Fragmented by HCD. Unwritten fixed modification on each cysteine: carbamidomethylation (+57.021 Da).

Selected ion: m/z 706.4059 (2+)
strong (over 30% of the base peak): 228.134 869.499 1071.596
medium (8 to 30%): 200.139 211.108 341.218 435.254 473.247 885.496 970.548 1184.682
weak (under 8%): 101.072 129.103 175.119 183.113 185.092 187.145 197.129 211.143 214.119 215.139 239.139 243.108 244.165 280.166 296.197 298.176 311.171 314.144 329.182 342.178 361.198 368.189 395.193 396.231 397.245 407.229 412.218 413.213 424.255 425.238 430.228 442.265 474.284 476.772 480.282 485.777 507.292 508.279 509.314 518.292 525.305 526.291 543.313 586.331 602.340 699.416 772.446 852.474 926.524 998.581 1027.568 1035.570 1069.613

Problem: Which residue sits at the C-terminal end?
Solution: Arginine, symbol R.

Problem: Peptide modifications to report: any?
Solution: No reportable modification.

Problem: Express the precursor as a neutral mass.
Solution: (m/z − 1.00728) × 2 = 1410.797 Da.

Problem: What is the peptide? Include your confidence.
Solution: {"LNITTPGLQIWR": 0.99}

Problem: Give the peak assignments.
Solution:
y1 175.119
y2 361.198
y3 474.284
y4 602.340
y6 772.446
y7 869.499
y7^2 435.254
y8 970.548
y8^2 485.777
y9 1071.596
y10 1184.682
b2 228.134
b3 341.218
b4 442.265
b5 543.313
y7-NH3 852.474
y8-H2O^2 476.772
b2-NH3 211.108
b4-H2O 424.255
b4-NH3 425.238
b5-H2O 525.305
b5-NH3 526.291
a2 200.139
IT-CO internal 187.145
IT-H2O internal 197.129
IT internal 215.139
NIT-H2O internal 311.171
NIT internal 329.182
NITT internal 430.228
imm Q 101.072

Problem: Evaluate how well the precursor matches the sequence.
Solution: The calculated m/z is 706.4064, so the error is -0.8 ppm.